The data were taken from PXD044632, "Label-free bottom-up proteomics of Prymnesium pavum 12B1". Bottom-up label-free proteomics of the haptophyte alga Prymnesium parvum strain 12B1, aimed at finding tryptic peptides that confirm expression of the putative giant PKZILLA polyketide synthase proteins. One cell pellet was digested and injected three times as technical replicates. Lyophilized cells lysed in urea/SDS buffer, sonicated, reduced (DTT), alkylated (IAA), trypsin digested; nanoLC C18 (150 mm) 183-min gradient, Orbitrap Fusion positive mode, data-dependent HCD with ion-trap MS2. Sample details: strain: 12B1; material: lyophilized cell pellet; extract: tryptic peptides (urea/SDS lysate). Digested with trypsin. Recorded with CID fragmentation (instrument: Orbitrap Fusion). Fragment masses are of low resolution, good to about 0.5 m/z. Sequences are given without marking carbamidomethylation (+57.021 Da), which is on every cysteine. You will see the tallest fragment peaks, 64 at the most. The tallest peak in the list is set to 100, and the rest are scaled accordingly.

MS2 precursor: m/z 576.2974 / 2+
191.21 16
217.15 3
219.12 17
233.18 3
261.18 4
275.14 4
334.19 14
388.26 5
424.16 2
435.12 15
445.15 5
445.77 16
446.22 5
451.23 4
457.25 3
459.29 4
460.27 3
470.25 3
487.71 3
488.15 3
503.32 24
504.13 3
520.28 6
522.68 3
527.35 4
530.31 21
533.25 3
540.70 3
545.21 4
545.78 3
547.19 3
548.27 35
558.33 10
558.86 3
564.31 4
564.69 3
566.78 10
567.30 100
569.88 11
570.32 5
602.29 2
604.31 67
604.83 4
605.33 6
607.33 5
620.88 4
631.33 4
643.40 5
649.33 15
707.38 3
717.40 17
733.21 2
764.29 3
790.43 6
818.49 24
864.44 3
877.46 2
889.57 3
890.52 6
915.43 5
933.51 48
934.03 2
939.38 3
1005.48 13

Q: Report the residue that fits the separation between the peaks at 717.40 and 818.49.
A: The residue matching the gap of 101.09 is threonine (T), residue mass 101.05.

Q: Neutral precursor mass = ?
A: Taking the proton mass 1.00728 off the m/z and then multiplying by 2 gives 1150.580 Da.

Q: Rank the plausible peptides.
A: AFDTLTDLQK (prob. 0.99)

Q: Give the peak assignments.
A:
191.21	a2
219.12	b2
275.14	y2
334.19	b3
388.26	y3
435.12	b4
503.32	y4
504.13	y4 isotope
520.28	a5
530.31	b5-H2O
548.27	b5
567.30	parent-H2O 2+
604.31	y5
631.33	b6-H2O
649.33	b6
717.40	y6
764.29	b7
818.49	y7
877.46	b8
915.43	y8-H2O
933.51	y8
1005.48	b9

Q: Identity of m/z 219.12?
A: The ion observed at m/z 219.12 is b2. It represents the first 2 residues (AF), charge 1+.

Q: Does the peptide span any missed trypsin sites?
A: There are none.

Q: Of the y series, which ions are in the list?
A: y2, y3, y4, y5, y6, y7 and y8.